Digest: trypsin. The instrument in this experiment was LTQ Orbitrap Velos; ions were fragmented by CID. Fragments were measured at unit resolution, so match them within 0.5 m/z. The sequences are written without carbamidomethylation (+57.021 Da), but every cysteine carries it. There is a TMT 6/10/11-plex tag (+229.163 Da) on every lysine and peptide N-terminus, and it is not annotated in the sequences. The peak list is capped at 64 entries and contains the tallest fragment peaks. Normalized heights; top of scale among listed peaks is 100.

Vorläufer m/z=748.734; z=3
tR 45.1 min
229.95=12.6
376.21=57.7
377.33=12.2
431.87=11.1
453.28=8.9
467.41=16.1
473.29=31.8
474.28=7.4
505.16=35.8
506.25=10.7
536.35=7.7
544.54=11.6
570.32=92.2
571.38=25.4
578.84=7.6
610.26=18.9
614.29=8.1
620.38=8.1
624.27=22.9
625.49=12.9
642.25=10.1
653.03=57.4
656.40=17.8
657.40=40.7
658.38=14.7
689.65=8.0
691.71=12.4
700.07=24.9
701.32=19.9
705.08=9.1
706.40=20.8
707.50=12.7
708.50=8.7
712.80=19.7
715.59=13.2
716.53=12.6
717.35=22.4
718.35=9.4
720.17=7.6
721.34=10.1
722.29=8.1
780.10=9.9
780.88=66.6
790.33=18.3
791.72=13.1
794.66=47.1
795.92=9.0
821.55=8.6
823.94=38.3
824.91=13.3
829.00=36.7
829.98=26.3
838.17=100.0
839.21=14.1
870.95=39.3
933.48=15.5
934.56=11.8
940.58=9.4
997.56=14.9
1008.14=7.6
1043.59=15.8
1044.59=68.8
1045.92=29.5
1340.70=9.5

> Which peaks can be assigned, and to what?
376.21 = y1 +K, 473.29 = y2 +P, 570.32 = y3 +P, 657.40 = y4 +S, 940.58 = y6 +PW, 997.56 = y7 +G, 656.40 = y10^2 +PGC, 691.71 = y11^2 +A, 870.95 = y12^2 +K, 505.16 = b2 +CD, 431.87 = b3^2 +K, 933.48 = b4 +A, 467.41 = b4^2, 544.54 = b6^2 +PG, 624.27 = b7^2 +C, 653.03 = b8^2 +G, 701.32 = b9^2 +P, 794.66 = b10^2 +W, 838.17 = b11^2 +S, 829.00 = b11-H2O^2, 377.33 = y1 M+1, 474.28 = y2 M+1, 506.25 = b2 M+1, 571.38 = y3 M+1, 658.38 = y4 M+1, 934.56 = b4 M+1

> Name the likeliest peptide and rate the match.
{"CDKAPGCGPWSPPK": 0.99}

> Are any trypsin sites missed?
missed=1; after K3.

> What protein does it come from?
Calnexin (PECAL_1P04420, A0A8J2WST5), residues 284 to 297.

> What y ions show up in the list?
y1, y2, y3, y4, y6, y7, y10, y11 and y12.

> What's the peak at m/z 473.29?
The signal at m/z 473.29 corresponds to y2, namely the last 2 residues (PK), charge 1+.